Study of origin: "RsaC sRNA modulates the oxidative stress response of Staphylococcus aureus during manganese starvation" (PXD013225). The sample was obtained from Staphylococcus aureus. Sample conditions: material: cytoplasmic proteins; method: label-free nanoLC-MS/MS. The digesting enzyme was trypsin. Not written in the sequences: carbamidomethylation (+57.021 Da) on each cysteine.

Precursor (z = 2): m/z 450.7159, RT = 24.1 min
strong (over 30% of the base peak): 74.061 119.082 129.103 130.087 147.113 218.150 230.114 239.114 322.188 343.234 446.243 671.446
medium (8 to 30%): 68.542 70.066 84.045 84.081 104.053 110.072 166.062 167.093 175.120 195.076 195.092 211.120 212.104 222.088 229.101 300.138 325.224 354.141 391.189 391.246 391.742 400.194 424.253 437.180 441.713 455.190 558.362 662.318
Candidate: THTDPMAK
Conf.: very strong, 99%
Monoisotopic mass: 899.4171 Da
Mass error: +0.2 ppm
Share of listed intensity explained: 54%
Bond coverage: 5 of 7
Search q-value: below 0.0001
Neutral mass: 899.417 Da
Order not shown by the fragments: T3-D4, P5-M6
Peak labels: y(1) at 147.11 | y(2) at 218.15 | y(4) at 446.24 | y(6) at 662.32 | y(7)(2+) at 400.19 | b(2) at 239.11 | b(4) at 455.19 | y(1)-18 at 129.10 | y(1)-17 at 130.09 | y(7)-18(2+) at 391.19 | b(4)-18 at 437.18 | a(1) at 74.06 | a(2) at 211.12 | precursor-18(2+) at 441.71 | internal-PM at 229.10 | internal-PMA at 300.14 | internal-HTD at 354.14 | P immonium at 70.07 | K-17 immonium at 84.08 | M immonium at 104.05 | H immonium at 110.07